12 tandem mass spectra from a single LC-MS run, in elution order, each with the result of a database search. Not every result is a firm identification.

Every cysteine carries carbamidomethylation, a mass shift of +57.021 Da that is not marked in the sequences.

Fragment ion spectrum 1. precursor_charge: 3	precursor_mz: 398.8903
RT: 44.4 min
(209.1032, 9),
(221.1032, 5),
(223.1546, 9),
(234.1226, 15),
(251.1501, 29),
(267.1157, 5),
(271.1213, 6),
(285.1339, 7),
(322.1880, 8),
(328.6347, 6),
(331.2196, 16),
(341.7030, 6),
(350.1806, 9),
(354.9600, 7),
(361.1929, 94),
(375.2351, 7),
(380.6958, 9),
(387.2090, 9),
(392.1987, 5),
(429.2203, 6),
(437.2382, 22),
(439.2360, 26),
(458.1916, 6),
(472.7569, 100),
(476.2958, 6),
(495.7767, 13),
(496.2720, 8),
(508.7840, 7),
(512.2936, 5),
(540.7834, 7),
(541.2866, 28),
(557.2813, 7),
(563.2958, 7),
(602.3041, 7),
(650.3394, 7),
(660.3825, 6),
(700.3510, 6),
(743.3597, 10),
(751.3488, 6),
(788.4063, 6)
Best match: LHALWQDRR
P(correct): 99%
Other candidates: none
Error: +6.1 ppm; Matched intensity: 62%; Bond coverage: 5 of 8; Observed mass: 1193.649 Da; Residues whose order the peaks leave open: W5-D7
Assignments:
y2 331.2196
y5(2+) 380.6958
y6(2+) 437.2382
y7(2+) 472.7569
y8(2+) 541.2866
y8(3+) 361.1929
b2 251.1501
b3 322.1880
y3-17 429.2203
y4-17 557.2813
y5-17 743.3597
a2 223.1546
internal HA 209.1032

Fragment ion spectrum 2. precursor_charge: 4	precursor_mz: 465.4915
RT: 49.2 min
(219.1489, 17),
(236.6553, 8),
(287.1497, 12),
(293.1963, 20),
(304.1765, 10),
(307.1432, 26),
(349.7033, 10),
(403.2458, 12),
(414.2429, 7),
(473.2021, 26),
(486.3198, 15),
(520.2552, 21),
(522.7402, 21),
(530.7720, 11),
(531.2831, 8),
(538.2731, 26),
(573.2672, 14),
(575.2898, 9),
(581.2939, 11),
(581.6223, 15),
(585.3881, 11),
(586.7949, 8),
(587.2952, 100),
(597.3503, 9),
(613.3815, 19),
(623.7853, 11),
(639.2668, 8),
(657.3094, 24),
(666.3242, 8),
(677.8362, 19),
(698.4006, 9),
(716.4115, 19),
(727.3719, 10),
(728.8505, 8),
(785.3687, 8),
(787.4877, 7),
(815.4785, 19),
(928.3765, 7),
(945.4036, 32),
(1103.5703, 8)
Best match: VFRPITTVCQHNVCK
P(correct): 99%
Other candidates: none
Error: +1.5 ppm; Matched intensity: 67%; Bond coverage: 12 of 14; Observed mass: 1857.937 Da; Residues whose order the peaks leave open: P4-I5, C14-K15
Assignments:
y2 307.1432
y4 520.2552
y5 657.3094
y6 785.3687
y7 945.4036
y7(2+) 473.2021
y8(2+) 522.7402
y9(2+) 573.2672
y10(2+) 623.7853
y12(2+) 728.8505
y13(3+) 538.2731
y14(3+) 587.2952
b3 403.2458
b5 613.3815
b7 815.4785
b12(2+) 727.3719
y7-17 928.3765
a2 219.1489
a5 585.3881
a7 787.4877
internal FR 304.1765

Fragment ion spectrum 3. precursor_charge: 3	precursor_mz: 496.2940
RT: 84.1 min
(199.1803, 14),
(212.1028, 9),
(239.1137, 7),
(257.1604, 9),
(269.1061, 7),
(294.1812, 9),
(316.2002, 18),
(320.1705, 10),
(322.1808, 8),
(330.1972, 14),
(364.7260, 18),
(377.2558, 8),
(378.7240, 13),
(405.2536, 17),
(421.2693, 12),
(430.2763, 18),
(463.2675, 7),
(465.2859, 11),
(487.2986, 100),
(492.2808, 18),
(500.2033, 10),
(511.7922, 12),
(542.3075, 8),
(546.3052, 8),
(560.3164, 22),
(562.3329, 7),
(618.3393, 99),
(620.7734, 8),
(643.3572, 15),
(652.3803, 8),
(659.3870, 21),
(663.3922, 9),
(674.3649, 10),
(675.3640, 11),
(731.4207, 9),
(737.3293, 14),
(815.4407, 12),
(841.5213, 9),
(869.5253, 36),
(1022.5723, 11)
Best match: LLTHPPPIMGGVVR
P(correct): 99%
Other candidates: none
Error: +7.5 ppm; Matched intensity: 58%; Bond coverage: 7 of 13; Observed mass: 1485.860 Da; Residues whose order the peaks leave open: L1-H4, G11-R14
Assignments:
y4 430.2763
y5 487.2986
y6 618.3393
y7 731.4207
y9(2+) 463.2675
y10 1022.5723
y10(2+) 511.7922
b4 465.2859
b5 562.3329
b6 659.3870
b6(2+) 330.1972
b7(2+) 378.7240
b8 869.5253
y2-17 257.1604
a2 199.1803
internal TH 239.1137

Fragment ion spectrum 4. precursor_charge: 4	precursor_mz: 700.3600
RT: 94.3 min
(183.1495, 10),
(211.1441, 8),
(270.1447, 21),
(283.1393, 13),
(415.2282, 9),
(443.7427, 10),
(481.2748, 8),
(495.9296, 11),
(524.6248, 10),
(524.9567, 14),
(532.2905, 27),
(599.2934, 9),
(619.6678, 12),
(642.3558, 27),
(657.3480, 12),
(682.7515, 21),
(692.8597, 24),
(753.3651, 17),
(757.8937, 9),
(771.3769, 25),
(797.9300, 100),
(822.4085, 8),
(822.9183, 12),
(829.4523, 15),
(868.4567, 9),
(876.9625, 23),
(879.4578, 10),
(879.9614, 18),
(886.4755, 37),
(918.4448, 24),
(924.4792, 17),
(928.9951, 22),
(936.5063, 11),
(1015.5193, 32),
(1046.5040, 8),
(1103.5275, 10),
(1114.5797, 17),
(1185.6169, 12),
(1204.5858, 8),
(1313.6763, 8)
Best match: NYLHATAFQGTPLAQAVEGPSENVRK
P(correct): 99%
Other candidates: none
Error: -1.4 ppm; Matched intensity: 66%; Bond coverage: 13 of 25; Observed mass: 2797.411 Da; Residues whose order the peaks leave open: N1-A5, T6-A7, P12-L13, P20-K26
Assignments:
y7 829.4523
y7(2+) 415.2282
y8 886.4755
y8(2+) 443.7427
y9 1015.5193
y10 1114.5797
y11 1185.6169
y12 1313.6763
y12(2+) 657.3480
y13(2+) 692.8597
y15(2+) 797.9300
y15(3+) 532.2905
y17(2+) 876.9625
b5 599.2934
b7 771.3769
b8 918.4448
b9 1046.5040
b10 1103.5275
b11 1204.5858
y8-18 868.4567
b7-18 753.3651
internal PL-28 183.1495
internal PL 211.1441
internal PLAQA 481.2748

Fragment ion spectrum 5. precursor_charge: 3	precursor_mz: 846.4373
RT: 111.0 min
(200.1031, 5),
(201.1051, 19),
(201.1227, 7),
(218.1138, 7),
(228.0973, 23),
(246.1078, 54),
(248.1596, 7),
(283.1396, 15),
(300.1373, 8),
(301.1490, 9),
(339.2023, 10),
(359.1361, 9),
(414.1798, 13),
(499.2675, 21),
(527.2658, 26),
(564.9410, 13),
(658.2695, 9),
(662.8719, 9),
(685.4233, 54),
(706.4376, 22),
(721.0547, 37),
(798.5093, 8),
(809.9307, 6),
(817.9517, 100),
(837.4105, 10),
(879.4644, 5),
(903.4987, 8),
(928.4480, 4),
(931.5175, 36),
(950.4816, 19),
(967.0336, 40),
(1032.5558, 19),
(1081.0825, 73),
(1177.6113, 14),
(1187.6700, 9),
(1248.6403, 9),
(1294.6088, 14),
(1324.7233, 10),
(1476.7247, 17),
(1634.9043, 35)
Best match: SGTMPMAGGIPGGVHNQFIPLQVTK
P(correct): 90%
Other candidates: none
Error: -1.2 ppm; Matched intensity: 70%; Bond coverage: 11 of 24; Observed mass: 2536.290 Da; Residues whose order the peaks leave open: S1-T3, G8-I10, P11-V14, N16-F18, P20-V23, T24-K25
Assignments:
y2 248.1596
y6 685.4233
y7 798.5093
y10 1187.6700
y11 1324.7233
y11(2+) 662.8719
y15 1634.9043
y15(2+) 817.9517
y18(2+) 931.5175
y19(2+) 967.0336
y20(2+) 1032.5558
y21(2+) 1081.0825
b3 246.1078
b3-18 228.0973
b4-18 359.1361
b7-18 658.2695
a3 218.1138
internal VT 201.1227
internal PMA 300.1373
internal PLQ 339.2023
internal PMAGG 414.1798
internal PMAGGI 527.2658

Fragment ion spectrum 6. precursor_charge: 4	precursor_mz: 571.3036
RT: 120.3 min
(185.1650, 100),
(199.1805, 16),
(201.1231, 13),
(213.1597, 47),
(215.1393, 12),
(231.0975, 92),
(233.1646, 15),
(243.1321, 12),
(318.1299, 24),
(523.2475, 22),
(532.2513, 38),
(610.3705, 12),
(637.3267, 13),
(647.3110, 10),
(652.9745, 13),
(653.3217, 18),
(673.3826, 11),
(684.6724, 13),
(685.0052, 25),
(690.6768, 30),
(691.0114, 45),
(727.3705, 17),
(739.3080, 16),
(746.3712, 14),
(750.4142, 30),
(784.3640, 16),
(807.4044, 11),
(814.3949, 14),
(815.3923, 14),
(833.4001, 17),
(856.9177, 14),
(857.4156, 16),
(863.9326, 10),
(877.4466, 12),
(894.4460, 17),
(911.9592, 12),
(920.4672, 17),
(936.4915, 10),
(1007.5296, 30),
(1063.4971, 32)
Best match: VLLSLEHGLWAPNLHFHSPN(deam)
P(correct): 90%
Other candidates: none
Error: +9.1 ppm; Matched intensity: 57%; Bond coverage: 6 of 19; Observed mass: 2281.185 Da; Residues whose order the peaks leave open: V1-L2, L3-E6, H7-A11, P12-L14, H15-H17, P19-N20
Assignments:
y2 231.0975
y3 318.1299
y6 739.3080
y9 1063.4971
y9(2+) 532.2513
y14(2+) 814.3949
y18(3+) 690.6768
b2 213.1597
y9-18(2+) 523.2475
a2 185.1650
internal LS 201.1231
internal LE-28 215.1393
internal LE 243.1321
internal PNLHFH 746.3712
y18(3+) isotope 691.0114

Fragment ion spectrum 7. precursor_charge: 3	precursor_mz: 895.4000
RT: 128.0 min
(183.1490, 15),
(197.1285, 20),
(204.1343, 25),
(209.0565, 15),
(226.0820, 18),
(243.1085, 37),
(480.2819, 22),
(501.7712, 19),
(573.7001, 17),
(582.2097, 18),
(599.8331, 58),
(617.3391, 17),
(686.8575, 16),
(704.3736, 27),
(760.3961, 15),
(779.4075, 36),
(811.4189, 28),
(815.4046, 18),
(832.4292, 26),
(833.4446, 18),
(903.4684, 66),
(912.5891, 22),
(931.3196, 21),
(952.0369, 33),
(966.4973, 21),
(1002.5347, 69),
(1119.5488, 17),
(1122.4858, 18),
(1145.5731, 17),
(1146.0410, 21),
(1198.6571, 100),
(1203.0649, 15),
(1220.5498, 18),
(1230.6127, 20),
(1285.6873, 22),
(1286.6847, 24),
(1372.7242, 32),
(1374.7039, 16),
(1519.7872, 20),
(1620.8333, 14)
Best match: QCCPICNMTFSSPVVAQSHYLGK
P(correct): 90%
Other candidates: none
Error: -8.7 ppm; Matched intensity: 58%; Bond coverage: 12 of 22; Observed mass: 2683.178 Da; Residues whose order the peaks leave open: Q1-M8, P13-V14, Y20-L21, G22-K23
Assignments:
y2 204.1343
y4 480.2819
y5 617.3391
y6 704.3736
y7 832.4292
y8 903.4684
y9 1002.5347
y9(2+) 501.7712
y11 1198.6571
y11(2+) 599.8331
y12 1285.6873
y13 1372.7242
y13(2+) 686.8575
y14 1519.7872
y14(2+) 760.3961
y15 1620.8333
y7-17 815.4046
internal PV 197.1285
y12 isotope 1286.6847

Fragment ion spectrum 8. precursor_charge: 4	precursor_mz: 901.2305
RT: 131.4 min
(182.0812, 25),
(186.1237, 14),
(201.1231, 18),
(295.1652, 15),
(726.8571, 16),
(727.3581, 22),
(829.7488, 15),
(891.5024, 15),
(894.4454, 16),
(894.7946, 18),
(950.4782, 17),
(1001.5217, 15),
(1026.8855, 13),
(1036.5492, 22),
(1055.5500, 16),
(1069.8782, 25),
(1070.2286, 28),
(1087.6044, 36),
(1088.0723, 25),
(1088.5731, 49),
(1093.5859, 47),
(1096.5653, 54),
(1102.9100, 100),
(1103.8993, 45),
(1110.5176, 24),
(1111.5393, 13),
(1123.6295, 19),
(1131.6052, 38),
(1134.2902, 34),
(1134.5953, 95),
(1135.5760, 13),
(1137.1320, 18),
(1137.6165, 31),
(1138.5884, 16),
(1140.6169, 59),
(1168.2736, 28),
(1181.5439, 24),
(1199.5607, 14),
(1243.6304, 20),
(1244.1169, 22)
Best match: VTLGTQPTVLRTFRSLSTTNVFACSDRPTVIY at M+1
P(correct): 90%
Other candidates: none
Matched intensity: 37%; Bond coverage: 10 of 31; Observed mass: 3600.893 Da (M+1 peak); Residues whose order the peaks leave open: V1-T2, G4-N20, S25-T29
Assignments:
y1 182.0812
y2 295.1652
y8 950.4782
y9 1110.5176
y10 1181.5439
y29(3+) 1096.5653
b2 201.1231
b20(2+) 1087.6044
b21(2+) 1137.1320
b29(3+) 1069.8782
b30(3+) 1102.9100
b31(3+) 1140.6169

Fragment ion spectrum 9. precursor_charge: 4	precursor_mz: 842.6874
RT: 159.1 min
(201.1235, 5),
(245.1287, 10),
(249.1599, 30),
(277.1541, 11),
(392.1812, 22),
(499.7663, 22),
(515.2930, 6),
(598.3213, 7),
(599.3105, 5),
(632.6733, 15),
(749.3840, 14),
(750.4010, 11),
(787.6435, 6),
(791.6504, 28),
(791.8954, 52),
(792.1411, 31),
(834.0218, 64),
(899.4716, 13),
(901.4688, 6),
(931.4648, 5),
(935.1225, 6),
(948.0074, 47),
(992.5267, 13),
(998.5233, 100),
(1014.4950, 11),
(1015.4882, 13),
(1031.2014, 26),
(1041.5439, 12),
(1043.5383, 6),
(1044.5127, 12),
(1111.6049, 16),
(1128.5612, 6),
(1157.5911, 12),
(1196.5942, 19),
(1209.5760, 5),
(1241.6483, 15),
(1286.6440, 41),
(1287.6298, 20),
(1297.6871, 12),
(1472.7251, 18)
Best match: LYDLVMTHALEWPSLTAQWLPDVTRPEGK at M+1
P(correct): 90%
Other candidates: none
Matched intensity: 51%; Bond coverage: 11 of 28; Observed mass: 3366.720 Da (M+1 peak); Residues whose order the peaks leave open: L1-Y2, L4-A9, S14-Q18, D22-K29
Assignments:
y8 901.4688
y9 998.5233
y9(2+) 499.7663
y10 1111.6049
y11 1297.6871
y16(2+) 899.4716
y17(2+) 948.0074
y26(3+) 992.5267
b2 277.1541
b3 392.1812
b9 1044.5127
b10 1157.5911
b11 1286.6440
b12 1472.7251
b19(2+) 1128.5612
a2 249.1599
internal SL 201.1235
internal PSLTAQ 598.3213

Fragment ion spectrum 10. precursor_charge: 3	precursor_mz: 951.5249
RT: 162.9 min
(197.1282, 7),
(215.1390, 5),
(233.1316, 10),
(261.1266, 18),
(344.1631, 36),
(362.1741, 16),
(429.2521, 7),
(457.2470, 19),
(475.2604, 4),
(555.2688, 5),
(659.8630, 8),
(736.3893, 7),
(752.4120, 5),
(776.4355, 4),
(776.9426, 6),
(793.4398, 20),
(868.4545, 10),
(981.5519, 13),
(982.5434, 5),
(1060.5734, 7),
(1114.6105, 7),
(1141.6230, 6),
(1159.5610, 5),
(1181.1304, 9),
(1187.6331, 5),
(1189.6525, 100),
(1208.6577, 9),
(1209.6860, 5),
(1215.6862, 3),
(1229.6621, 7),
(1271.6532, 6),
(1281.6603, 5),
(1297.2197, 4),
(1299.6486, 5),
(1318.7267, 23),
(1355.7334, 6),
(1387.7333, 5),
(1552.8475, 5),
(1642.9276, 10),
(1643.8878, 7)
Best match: M(ox)ITIPPSILNNPNIPNEIIHALQAGR
P(correct): 60%
Other candidates: other, probability 40%
Observed mass: 2851.553 Da
Assignments:
y7 752.4120
y12 1318.7267
y12(2+) 659.8630
y15 1642.9276
y22(2+) 1189.6525
b2 261.1266
b3 362.1741
b4 475.2604
y22-17(2+) 1181.1304
b2-64 197.1282
b3-18 344.1631
b4-18 457.2470
a2 233.1316
internal IT 215.1390

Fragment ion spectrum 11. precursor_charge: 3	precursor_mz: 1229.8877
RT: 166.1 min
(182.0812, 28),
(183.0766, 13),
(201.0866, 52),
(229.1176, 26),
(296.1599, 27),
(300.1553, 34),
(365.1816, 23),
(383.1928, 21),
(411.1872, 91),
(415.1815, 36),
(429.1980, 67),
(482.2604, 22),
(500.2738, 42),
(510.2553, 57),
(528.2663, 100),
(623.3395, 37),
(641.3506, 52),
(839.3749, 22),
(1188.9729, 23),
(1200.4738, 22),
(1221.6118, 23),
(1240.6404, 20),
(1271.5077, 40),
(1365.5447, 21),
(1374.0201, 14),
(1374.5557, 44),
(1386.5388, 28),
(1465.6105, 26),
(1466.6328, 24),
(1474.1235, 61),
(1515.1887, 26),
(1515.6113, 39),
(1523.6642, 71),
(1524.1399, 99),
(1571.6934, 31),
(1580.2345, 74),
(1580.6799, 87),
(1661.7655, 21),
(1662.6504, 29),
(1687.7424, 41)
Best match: EALDVIVSLLEEHGQ(deam)GGNYFEDANSCHSFQSAY
P(correct): 45%
Other candidates: EALDVIVSLLEEHGQGGN(deam)YFEDANSCHSFQSAY, probability 45%
Too few site-determining ions to place the modification firmly.
Observed mass: 3686.641 Da
Assignments for the leading candidate:
y1 182.0812
y7 839.3749
y10 1200.4738
y11 1271.5077
y12 1386.5388
y14 1662.6504
y21(2+) 1188.9729
y24(2+) 1374.5557
y27(2+) 1524.1399
y28(2+) 1580.6799
y30(2+) 1687.7424
b2 201.0866
b4 429.1980
b5 528.2663
b6 641.3506
y24-18(2+) 1365.5447
y26-18(2+) 1465.6105
b2-18 183.0766
b3-18 296.1599
b4-18 411.1872
b5-18 510.2553
b6-18 623.3395
a5 500.2738
internal LD 229.1176
internal ALD 300.1553

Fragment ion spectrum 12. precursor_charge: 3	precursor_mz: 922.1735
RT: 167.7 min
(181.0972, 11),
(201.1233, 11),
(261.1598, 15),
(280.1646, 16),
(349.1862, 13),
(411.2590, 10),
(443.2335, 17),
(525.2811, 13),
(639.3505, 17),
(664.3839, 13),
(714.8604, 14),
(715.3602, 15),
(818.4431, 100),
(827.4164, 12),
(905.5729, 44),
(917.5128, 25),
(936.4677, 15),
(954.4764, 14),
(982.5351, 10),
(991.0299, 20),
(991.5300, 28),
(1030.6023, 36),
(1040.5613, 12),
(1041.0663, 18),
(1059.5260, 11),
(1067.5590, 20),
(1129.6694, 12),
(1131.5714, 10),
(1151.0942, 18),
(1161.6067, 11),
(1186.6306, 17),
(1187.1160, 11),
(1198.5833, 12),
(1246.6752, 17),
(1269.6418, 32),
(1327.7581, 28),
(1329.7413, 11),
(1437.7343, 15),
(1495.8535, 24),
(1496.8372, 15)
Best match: TPMIPVPMSIMAPAPTVLVPTVSMVGK
P(correct): 90%
Other candidates: none
Error: +6.4 ppm; Matched intensity: 54%; Bond coverage: 11 of 26; Observed mass: 2763.499 Da; Residues whose order the peaks leave open: T1-I4, P5-V6, P7-S9, P13-A14, P15-T16, P20-K27
Assignments:
y8 818.4431
y9 917.5128
y10 1030.6023
y11 1129.6694
y13 1327.7581
y13(2+) 664.3839
y15 1495.8535
b4 443.2335
b6 639.3505
b9 954.4764
b10 1067.5590
b11 1198.5833
b12 1269.6418
b14 1437.7343
b2-18 181.0972
b9-18 936.4677
internal SI 201.1233
internal PTVL 411.2590

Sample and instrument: Taxon: Homo sapiens. Human cell lysate tryptic digest; online SCX (homemade column, salt steps 5–500 mM plus flow-through) to trap to 50 cm EASY-Spray C18 RP UHPLC, or 1D RP gradients 45–600 min; Q Exactive DDA. Ions fragmented via HCD.